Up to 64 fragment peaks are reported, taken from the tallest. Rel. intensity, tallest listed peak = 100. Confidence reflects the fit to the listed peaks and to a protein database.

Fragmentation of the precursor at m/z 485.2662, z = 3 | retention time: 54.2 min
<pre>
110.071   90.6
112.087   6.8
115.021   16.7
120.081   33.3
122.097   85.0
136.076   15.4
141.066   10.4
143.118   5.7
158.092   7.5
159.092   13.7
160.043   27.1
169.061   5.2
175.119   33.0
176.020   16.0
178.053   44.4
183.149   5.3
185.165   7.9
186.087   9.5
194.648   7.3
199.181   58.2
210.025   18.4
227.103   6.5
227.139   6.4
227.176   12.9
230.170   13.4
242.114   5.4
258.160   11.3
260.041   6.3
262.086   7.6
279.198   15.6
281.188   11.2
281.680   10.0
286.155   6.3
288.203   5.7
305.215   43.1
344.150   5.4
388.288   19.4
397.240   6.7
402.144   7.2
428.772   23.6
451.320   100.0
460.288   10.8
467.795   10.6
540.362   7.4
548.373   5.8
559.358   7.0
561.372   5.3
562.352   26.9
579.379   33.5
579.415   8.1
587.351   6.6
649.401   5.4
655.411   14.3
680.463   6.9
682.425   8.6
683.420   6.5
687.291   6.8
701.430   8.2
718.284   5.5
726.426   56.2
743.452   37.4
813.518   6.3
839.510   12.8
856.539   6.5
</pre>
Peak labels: 451.320 -> y1 +K[+304.2071]; 579.379 -> y2 +Q; 286.155 -> b2 +WV; 561.372 -> y2-H2O; 562.352 -> y2-NH3; 281.680 -> y2-NH3^2; 687.291 -> b6-H2O; 258.160 -> a2; 159.092 -> imm. W; 305.215 -> cleaved tag
Best match: WVTC[+57.0215]ASAVQK[+304.2071]
Confidence in the match: 55%
Could also be: anything else - 45%

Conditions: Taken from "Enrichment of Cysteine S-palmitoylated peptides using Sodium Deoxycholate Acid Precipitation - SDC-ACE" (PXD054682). Species listed for the study: Acyrthosiphon pisum and Mus musculus. The sample: material: tissue membrane protein fraction (pooled TMT mix of six tissues); tmt channels: kidney, heart, brain, liver, brown adipose tissue, white adipose tissue (2 replicates each), tissue mixture; extract: SDC-ACE enriched de-palmitoylated peptides; method: TMTpro labelling, high pH RP fractionation, Orbitrap Exploris 480, HCD; fraction: high pH fraction 04. The digestion used trypsin. Fragmentation used: HCD.